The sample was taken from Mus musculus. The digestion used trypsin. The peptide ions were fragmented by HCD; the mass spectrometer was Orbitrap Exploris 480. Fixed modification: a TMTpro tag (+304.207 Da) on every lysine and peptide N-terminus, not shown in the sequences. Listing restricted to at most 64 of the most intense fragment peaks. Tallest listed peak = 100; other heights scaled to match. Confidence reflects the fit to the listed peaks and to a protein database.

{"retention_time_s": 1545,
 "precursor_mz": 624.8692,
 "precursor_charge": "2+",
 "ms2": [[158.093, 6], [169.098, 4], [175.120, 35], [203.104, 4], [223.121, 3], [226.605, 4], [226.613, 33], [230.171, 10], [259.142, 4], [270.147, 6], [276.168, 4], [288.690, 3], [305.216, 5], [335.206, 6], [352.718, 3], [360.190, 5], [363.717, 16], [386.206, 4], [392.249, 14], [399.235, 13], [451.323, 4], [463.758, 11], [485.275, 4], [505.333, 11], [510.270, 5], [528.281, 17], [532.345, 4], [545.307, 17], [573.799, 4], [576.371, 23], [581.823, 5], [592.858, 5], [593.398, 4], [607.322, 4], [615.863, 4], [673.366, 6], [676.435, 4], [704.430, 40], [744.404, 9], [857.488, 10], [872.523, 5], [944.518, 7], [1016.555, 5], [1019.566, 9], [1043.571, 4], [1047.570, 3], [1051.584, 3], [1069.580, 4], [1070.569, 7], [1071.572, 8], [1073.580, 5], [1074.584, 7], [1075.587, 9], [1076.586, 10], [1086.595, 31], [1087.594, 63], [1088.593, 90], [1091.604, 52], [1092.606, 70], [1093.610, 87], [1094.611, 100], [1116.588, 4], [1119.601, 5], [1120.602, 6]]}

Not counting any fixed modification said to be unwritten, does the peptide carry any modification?
No, none to report.

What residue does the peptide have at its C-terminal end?
R, that is, arginine.

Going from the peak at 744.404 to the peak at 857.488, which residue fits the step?
The residue matching the gap of 113.084 is leucine or isoleucine (L/I), residue mass 113.084.

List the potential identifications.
{"SLAQPATTR": "confident, 99%"}

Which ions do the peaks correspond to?
175.120 y(1) +R; 276.168 y(2) +T; 545.307 y(5) +PAT; 673.366 y(6) +Q; 744.404 y(7) +A; 857.488 y(8) +L; 392.249 b(1) +S; 505.333 b(2) +L; 576.371 b(3) +A; 704.430 b(4) +Q; 872.523 b(6) +PA; 158.093 y(1)-NH3; 259.142 y(2)-NH3; 360.190 y(3)-NH3; 528.281 y(5)-NH3; 676.435 a(4); 615.863 p-H2O 2+; 270.147 internal-PAT; 305.216 whole tag

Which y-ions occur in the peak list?
y1, y2, y5, y6, y7 and y8.

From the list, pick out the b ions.
b1, b2, b3, b4 and b6.